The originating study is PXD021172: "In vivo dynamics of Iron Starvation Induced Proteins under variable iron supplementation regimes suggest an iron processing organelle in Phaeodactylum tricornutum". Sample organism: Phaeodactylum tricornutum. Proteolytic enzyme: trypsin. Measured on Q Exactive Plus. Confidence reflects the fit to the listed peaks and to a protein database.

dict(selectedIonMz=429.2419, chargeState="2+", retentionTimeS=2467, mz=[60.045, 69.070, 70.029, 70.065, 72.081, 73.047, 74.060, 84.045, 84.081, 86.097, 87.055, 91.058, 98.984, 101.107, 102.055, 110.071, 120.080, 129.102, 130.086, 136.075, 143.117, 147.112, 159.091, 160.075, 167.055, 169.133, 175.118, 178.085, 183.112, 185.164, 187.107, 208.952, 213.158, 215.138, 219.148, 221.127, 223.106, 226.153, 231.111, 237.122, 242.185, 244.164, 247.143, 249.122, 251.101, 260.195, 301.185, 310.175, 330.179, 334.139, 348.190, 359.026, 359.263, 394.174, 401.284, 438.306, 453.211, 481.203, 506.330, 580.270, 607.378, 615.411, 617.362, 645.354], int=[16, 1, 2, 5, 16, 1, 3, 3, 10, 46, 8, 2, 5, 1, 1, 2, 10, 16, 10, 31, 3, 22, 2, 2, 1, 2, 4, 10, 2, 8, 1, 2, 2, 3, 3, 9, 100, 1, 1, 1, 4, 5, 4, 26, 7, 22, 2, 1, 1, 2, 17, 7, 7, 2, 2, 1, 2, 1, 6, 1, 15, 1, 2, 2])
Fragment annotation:
  147.112 y1
  260.195 y2
  359.263 y3
  506.330 y4
  607.378 y5
  251.101 b2
  129.102 y1-H2O
  130.086 y1-NH3
  242.185 y2-H2O
  334.139 b3-H2O
  481.203 b4-H2O
  580.270 b5-H2O
  60.045 a1
  223.106 a2
  185.164 internal VL-CO
  213.158 internal VL
  219.148 internal FV-CO
  221.127 internal TF-CO
  231.111 internal TF-H2O
  247.143 internal FV
  249.122 internal TF
  330.179 internal TFV-H2O
  348.190 internal TFV
  72.081 Imm-V
  74.060 Imm-T
  84.081 Imm-K-NH3
  86.097 Imm-L/I
  101.107 Imm-K
  120.080 Imm-F
  136.075 Imm-Y
Candidate: SYTFVLK, probability 0.99
Modifications: none
Elemental formula: C42H64N8O11
Calculated mass: 856.4695 Da
Share of listed intensity explained: 82%
Bonds covered: 5 of 6
Organism: Phaeodactylum tricornutum
Stretches of unproven order: S1-Y2